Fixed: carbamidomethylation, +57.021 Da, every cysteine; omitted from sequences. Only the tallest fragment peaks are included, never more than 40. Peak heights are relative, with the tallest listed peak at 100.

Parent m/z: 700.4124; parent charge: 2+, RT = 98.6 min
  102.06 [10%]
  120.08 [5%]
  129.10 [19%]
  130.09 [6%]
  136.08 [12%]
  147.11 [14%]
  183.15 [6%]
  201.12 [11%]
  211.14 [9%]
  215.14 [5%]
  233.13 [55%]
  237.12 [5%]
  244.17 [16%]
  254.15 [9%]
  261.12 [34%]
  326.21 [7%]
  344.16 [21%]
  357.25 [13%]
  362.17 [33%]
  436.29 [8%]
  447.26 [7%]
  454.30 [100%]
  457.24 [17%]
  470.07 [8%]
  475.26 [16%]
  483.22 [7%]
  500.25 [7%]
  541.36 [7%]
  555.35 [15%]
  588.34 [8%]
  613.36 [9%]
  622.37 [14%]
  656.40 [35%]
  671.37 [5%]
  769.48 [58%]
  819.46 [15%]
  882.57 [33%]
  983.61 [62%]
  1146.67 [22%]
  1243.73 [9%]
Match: [Carbamyl]-LPYTIITTPPLK
Reliability: 0.99
Mods: carbamylation on the N-terminus; Theoretical neutral mass: 1398.8123 Da; Mass error: -1.4 ppm; Matched intensity: 84%; Protein match: Apolipoprotein B-100 (APOB, P04114); Position in protein: 3137-3148; Taxon: Homo sapiens; Measured neutral mass: 1398.810 Da
Marked peaks:
* 454.30 = y4
* 983.61 = y9
* 769.48 = y7
* 233.13 = int(PY-CO)
* 656.40 = y6
* 261.12 = int(PY)
* 362.17 = int(PYT)
* 882.57 = y8
* 1146.67 = y10
* 344.16 = int(PYT-H2O)
* 129.10 = a1
* 475.26 = int(PYTI)
* 555.35 = y5
* 622.37 = y11^2
* 147.11 = y1
* 357.25 = y3
* 136.08 = imm(Y)
* 254.15 = b2
* 613.36 = y11-H2O^2
* 211.14 = int(PL)
* 1243.73 = y11
* 588.34 = int(PYTII)
* 436.29 = y4-H2O
* 500.25 = b4-H2O
* 183.15 = int(PL-CO)
* 130.09 = y1-NH3
* 215.14 = int(TI)

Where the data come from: Sampled organism(s): Homo sapiens. Conditions of this sample: extract: depleted plasma, basic reversed-phase peptide fraction; fraction: 8. Protease for the digest: trypsin. Frag. method: HCD.